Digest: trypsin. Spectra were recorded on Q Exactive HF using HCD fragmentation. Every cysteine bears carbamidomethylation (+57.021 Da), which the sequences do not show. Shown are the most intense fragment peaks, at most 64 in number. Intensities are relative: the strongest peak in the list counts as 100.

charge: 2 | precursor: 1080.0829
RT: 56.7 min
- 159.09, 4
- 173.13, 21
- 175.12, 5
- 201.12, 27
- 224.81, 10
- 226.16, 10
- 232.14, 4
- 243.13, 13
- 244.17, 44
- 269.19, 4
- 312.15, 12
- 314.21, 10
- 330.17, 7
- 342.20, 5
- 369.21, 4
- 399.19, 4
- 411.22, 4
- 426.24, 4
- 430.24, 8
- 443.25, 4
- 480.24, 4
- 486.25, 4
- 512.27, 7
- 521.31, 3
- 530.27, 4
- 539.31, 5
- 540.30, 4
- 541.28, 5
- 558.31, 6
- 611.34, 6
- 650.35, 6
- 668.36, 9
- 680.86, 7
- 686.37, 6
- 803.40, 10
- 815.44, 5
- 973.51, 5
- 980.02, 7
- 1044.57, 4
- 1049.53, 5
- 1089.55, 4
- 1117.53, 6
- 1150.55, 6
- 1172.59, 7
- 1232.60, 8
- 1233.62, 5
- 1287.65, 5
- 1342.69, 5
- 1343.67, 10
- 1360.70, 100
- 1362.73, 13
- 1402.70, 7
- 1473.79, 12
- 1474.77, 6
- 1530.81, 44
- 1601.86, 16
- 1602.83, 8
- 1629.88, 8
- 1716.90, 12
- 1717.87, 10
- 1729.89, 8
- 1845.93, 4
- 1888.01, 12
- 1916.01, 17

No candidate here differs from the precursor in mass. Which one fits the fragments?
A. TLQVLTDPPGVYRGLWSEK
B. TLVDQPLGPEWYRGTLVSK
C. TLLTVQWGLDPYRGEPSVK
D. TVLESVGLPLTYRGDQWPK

TVLESVGLPLTYRGDQWPK, labeled D. Matched b and y ions: 1 for A, 4 for B, 1 for C and 22 for D.

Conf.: 0.99
Annotated peaks: {"159.09": "imm. W", "173.13": "a2", "201.12": "b2", "226.16": "y2-H2O", "243.13": "internal-LE", "244.17": "y2", "312.15": "internal-LES-H2O", "314.21": "b3", "330.17": "internal-LES", "342.20": "internal-VLE", "430.24": "y3", "443.25": "b4", "512.27": "b5-H2O", "530.27": "b5", "540.30": "y4-H2O", "541.28": "y4-NH3", "558.31": "y4", "611.34": "b6-H2O", "668.36": "b7-H2O", "680.86": "y11++", "686.37": "b7", "815.44": "y14++", "980.02": "y17++", "1049.53": "y8", "1150.55": "y9", "1342.69": "y11-H2O", "1343.67": "y11-NH3", "1360.70": "y11", "1473.79": "y12", "1530.81": "y13", "1601.86": "b15", "1629.88": "y14", "1716.90": "y15", "1729.89": "b16", "1845.93": "y16", "1888.01": "a17", "1916.01": "b17"}